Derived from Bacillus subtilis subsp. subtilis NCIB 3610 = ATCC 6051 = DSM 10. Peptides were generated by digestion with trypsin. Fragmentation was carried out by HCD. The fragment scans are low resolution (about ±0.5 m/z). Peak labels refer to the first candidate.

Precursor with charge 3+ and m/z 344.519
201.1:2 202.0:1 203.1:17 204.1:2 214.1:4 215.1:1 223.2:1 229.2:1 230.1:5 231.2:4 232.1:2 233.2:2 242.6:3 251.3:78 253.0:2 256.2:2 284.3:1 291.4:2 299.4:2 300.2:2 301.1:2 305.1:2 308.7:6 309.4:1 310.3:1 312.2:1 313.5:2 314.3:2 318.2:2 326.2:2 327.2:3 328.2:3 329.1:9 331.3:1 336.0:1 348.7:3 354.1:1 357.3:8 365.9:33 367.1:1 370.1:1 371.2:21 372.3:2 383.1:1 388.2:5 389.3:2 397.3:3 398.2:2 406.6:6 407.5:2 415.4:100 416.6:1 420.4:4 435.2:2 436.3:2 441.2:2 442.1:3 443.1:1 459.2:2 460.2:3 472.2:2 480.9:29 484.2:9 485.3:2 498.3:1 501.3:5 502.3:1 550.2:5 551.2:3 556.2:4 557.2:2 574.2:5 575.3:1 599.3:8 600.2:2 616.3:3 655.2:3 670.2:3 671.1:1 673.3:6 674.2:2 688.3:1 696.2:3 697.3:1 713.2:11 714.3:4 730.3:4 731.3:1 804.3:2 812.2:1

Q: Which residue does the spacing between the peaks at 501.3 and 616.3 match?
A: The distance between the peaks is 115.0, which fits the residue mass of aspartate (D), 115.0.

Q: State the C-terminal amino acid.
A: Arginine (R).

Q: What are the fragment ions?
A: {"388.2": "y3", "501.3": "y4", "251.3": "y4^2", "616.3": "y5", "308.7": "y5^2", "730.3": "y6", "365.9": "y6^2", "415.4": "y7^2", "480.9": "y8^2", "203.1": "b2", "371.2": "y3-NH3", "484.2": "y4-NH3", "599.3": "y5-NH3", "713.2": "y6-NH3", "372.3": "y3-NH3 isotope", "389.3": "y3 isotope", "485.3": "y4-NH3 isotope", "502.3": "y4 isotope", "600.2": "y5-NH3 isotope", "714.3": "y6-NH3 isotope", "731.3": "y6 isotope"}

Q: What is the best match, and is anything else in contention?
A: AMVNDIGRR 0.99